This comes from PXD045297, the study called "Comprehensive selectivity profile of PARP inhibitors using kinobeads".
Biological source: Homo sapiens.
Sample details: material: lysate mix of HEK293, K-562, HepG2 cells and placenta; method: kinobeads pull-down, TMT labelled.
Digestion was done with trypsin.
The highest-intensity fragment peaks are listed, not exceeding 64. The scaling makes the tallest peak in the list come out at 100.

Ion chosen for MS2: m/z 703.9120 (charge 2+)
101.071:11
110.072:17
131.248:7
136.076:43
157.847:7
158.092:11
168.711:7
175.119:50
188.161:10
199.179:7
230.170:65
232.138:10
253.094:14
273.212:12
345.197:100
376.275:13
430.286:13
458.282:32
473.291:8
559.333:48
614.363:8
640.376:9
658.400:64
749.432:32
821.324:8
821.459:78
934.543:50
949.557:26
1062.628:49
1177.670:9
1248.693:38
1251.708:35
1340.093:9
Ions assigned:
175.119: y1
232.138: y2
473.291: y4
749.432: y6
949.557: y8
1062.628: y9
345.197: b1
458.282: b2
559.333: b3
658.400: b4
821.459: b5
934.543: b6
158.092: y1-NH3
640.376: b4-H2O
430.286: a2
101.071: Q immonium
136.076: Y immonium
230.170: whole tag
Rank 1: (tmt)-DITVYLLQGR
Conf.: confident, 99%
Modifications: a TMT 6/10/11-plex tag on the N-terminus | Molecular formula: C61[13C]4H108N15[15N]O18 | Cleavage: one end was not made by the enzyme